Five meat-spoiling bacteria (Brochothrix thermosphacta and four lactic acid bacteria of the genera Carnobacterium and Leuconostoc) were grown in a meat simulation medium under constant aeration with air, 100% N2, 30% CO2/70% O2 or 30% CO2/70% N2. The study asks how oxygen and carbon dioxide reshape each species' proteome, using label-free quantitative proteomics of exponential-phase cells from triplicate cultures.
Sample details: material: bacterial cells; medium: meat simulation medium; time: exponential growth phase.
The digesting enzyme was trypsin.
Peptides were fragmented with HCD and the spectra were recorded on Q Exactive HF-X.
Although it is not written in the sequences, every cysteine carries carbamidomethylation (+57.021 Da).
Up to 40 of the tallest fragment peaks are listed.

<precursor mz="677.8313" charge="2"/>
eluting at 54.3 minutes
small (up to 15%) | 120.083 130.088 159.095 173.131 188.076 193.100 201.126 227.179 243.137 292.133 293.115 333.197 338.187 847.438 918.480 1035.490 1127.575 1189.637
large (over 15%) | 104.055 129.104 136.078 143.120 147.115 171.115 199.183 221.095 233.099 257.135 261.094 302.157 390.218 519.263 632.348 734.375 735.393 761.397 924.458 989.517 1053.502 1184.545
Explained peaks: immonium Y at 136.078; immonium M at 104.055; a2 at 143.120; y7 at 924.458; y8 at 1053.502; internal ME at 261.094; y3 at 390.218; b2 at 171.115; y1 at 147.115; y6 at 761.397; y9 at 1184.545; internal ME-CO at 233.099; y5 at 632.348; y1-H2O at 129.104; y4 at 519.263; b3 at 302.157; y8-H2O at 1035.490; y1-NH3 at 130.088; internal EL at 243.137; internal EY at 293.115; y2 at 333.197; immonium W at 159.095
Peptide matches:
1. GLMEYELEGWK [very high]
Modified residues: none | Elemental formula: C62H91N13O19S | Mass error: +15.2 ppm | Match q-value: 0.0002 | Measured neutral mass: 1353.648 Da | Residues whose order the peaks leave open: G1-L2